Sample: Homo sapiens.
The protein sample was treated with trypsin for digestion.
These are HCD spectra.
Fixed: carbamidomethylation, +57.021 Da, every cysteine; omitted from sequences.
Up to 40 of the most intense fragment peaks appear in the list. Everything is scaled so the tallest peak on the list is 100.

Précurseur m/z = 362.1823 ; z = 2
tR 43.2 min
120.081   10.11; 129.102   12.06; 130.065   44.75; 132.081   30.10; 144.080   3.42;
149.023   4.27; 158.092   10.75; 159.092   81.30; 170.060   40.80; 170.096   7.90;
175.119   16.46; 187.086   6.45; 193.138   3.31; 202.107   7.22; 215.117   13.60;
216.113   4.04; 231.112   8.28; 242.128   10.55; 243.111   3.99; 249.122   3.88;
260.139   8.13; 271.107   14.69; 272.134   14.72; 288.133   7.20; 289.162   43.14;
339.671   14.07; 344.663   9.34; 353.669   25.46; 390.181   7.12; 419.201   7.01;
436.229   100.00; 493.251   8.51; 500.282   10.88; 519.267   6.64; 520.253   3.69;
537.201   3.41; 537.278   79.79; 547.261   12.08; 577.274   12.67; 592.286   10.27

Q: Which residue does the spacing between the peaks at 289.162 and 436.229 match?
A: The distance between the peaks is 147.067, which fits the residue mass of phenylalanine (F), 147.068.

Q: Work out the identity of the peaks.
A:
175.119  y1
289.162  y3
436.229  y4
537.278  y5
288.133  b2
158.092  y1-NH3
272.134  y3-NH3
419.201  y4-NH3
519.267  y5-H2O
520.253  y5-NH3
260.139  a2
353.669  prec-NH3 2+
231.112  int TF-H2O
249.122  int TF
120.081  imm(F)
159.092  imm(W)

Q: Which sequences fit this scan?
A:
1. WTFGGR (confidence 0.95)

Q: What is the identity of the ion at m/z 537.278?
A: m/z 537.278 is assigned as y5, that is, the last 5 residues (TFGGR), charge 1+.

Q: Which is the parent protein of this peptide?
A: Semaphorin-4C (SEMA4C, Q9C0C4), residues 588 to 593.

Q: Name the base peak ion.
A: The peak at m/z 436.229 belongs to y4, i.e. the last 4 residues (FGGR), charge 1+.